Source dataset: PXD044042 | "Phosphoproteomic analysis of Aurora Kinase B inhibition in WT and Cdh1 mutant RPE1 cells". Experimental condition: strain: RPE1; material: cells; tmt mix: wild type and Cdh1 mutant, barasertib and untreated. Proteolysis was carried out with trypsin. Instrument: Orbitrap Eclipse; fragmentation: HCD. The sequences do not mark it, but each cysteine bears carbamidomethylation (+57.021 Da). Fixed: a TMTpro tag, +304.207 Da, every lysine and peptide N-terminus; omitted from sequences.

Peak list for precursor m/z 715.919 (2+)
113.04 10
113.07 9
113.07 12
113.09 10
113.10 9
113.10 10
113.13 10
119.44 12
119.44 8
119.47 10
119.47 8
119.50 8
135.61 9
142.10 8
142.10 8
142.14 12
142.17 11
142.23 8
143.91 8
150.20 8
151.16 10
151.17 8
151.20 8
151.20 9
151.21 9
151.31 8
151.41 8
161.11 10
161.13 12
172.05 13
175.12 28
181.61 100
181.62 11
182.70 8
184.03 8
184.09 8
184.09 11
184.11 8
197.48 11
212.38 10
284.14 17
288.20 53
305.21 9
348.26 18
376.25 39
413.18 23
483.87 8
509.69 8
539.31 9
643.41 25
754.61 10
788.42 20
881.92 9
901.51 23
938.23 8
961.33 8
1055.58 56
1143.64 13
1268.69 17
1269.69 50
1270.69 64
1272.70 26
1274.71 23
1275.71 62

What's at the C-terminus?
Arginine (R)

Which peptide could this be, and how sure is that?
APWELLELR
Estimated confidence: high

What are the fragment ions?
* 175.12 = y1
* 288.20 = y2
* 305.21 = whole tag
* 348.26 = a1
* 376.25 = b1
* 413.18 = int. PWE
* 643.41 = y5
* 788.42 = b4
* 901.51 = b5
* 1055.58 = y8
* 1143.64 = b7

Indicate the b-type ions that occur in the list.
b1, b4, b5 and b7.

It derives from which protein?
Tyrosine--tRNA ligase, cytoplasmic (YARS1, P54577), residues 85 to 93.